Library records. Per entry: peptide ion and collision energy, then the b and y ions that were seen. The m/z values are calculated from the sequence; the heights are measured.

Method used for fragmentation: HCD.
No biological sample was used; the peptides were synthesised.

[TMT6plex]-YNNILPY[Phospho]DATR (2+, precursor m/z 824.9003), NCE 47
175.119:7500 "y1"
276.167:1600 "y2"
347.204:9399 "y3"
393.234:3401 "b1"
462.231:900 "y4"
507.276:4500 "b2"
621.319:10000 "b3"
734.403:2900 "b4"
802.313:1500 "y6"
847.488:900 "b5"
915.397:600 "y7"
1028.481:200 "y8"

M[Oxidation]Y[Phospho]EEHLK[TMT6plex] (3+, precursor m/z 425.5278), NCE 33
245.184:200 "y2++"
313.713:2800 "y3++"
376.276:10000 "y1"
378.234:800 "y4++"
391.072:200 "b2"
393.612:200 "b5++"
442.756:1000 "y5++"
489.360:6699 "y2"
520.115:100 "b3"
564.270:3301 "y6++"
626.419:500 "y3"
649.158:800 "b4"
786.216:200 "b5"

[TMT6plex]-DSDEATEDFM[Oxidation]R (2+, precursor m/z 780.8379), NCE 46
175.119:7402 "y1"
345.197:4399 "b1"
432.229:1300 "b2"
469.223:200 "y3"
547.256:10000 "b3"
676.299:7202 "b4"
747.336:3999 "b5"
848.383:1300 "b6"
977.426:800 "b7"
1092.453:2400 "b8"

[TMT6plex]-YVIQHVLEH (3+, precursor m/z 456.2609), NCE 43
156.077:6499 "y1"
285.119:900 "y2"
317.669:200 "y5++"
393.234:10000 "b1"
398.203:900 "y3"
435.755:200 "b5++"
492.302:9502 "b2"
497.272:400 "y4"
605.386:3501 "b3"
733.445:2300 "b4"

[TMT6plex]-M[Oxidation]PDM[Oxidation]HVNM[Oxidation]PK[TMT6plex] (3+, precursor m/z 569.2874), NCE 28
310.686:700 "y3++"
367.707:1000 "y4++"
376.276:600 "y1"
377.206:500 "b1"
417.241:1000 "y5++"
437.193:7100 "b5++"
473.328:10000 "y2"
485.771:600 "y6++"
486.728:7798 "b6++"
543.749:4099 "b7++"
559.288:10000 "y7++"
589.285:5898 "b3"
617.267:5498 "b8++"
620.364:1700 "y3"
665.328:900 "y9++"
734.407:6499 "y4"
833.475:1000 "y5"
873.380:1000 "b5"
972.448:300 "b6"

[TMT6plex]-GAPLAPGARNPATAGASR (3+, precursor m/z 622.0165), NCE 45
175.119:5698 "y1"
262.151:600 "y2"
287.192:3999 "b1"
333.188:300 "y3"
358.229:10000 "b2"
390.210:1300 "y4"
455.282:1801 "b3"
461.247:1600 "y5"
500.768:200 "y10++"
510.811:1600 "b9++"
536.286:100 "y11++"
562.294:1801 "y6"
567.833:1100 "b10++"
568.366:7900 "b4"
613.323:1000 "y13++"
633.331:1200 "y7"
639.403:6602 "b5"
648.842:400 "y14++"
651.878:400 "b12++"
702.401:500 "b13++"
705.384:200 "y15++"
730.384:6299 "y8"
737.920:300 "b14++"
753.910:1200 "y16++"
766.431:1100 "b15++"
789.429:300 "y17++"
793.477:400 "b7"
801.949:200 "b16++"
844.427:2300 "y9"
864.514:600 "b8"
1225.640:200 "y13"

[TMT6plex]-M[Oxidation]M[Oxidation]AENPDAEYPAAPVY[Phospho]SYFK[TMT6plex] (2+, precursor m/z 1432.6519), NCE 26
376.276:5498 "y1"
523.344:2000 "y2"
686.407:1400 "y3"
724.321:3101 "b4"
773.440:1600 "y4"
838.364:6401 "b5"
935.416:600 "b6"
1016.469:1500 "y5"
1050.443:6201 "b7"
1121.480:1500 "b8"
1212.590:10000 "y7"
1250.523:3799 "b9"
1283.627:3201 "y8"
1354.665:1300 "y9"
1413.586:7100 "b10"
1451.717:8999 "y10"
1581.676:1300 "b12"
1614.781:2200 "y11"
1652.713:3000 "b13"
1814.860:2400 "y13"

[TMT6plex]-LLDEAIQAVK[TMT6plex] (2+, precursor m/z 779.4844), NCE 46
343.254:7500 "b1"
376.276:5801 "y1"
456.338:2700 "b2"
475.344:2400 "y2"
546.381:1899 "y3"
571.365:10000 "b3"
674.440:1200 "y4"
700.408:7598 "b4"
771.445:6001 "b5"
787.524:400 "y5"
858.561:300 "y6"
884.529:1899 "b6"
987.604:200 "y7"
1012.588:1300 "b7"
1083.625:300 "b8"
1215.715:100 "y9"

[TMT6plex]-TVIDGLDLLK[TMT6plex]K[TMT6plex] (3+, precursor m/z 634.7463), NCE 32
331.218:1100 "b1"
367.270:500 "y2++"
376.276:1200 "y1"
423.812:600 "y3++"
430.286:1000 "b2"
480.355:10000 "y4++"
537.868:600 "y5++"
543.370:700 "b3"
594.410:200 "y6++"
622.921:6602 "y7++"
658.397:3899 "b4"
680.434:1000 "y8++"
715.419:300 "b5"
733.534:700 "y2"
736.976:1600 "y9++"
763.982:1300 "b10++"
786.510:1500 "y10++"
828.503:400 "b6"
846.618:300 "y3"
943.530:3601 "b7"
959.702:100 "y4"
1056.614:300 "b8"
1074.729:200 "y5"
1169.698:200 "b9"

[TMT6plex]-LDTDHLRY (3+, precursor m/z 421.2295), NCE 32
182.081:600 "y1"
294.666:5298 "y4++"
338.182:2100 "y2"
343.254:2000 "b1"
352.180:900 "y5++"
402.704:1000 "y6++"
406.211:1100 "b5++"
451.266:8701 "y3"
458.281:10000 "b2"
460.217:500 "y7++"
540.804:300 "b7++"
559.329:2300 "b3"
588.325:5000 "y4"
674.356:9902 "b4"
703.352:1400 "y5"
804.400:500 "y6"
811.415:300 "b5"
919.427:1200 "y7"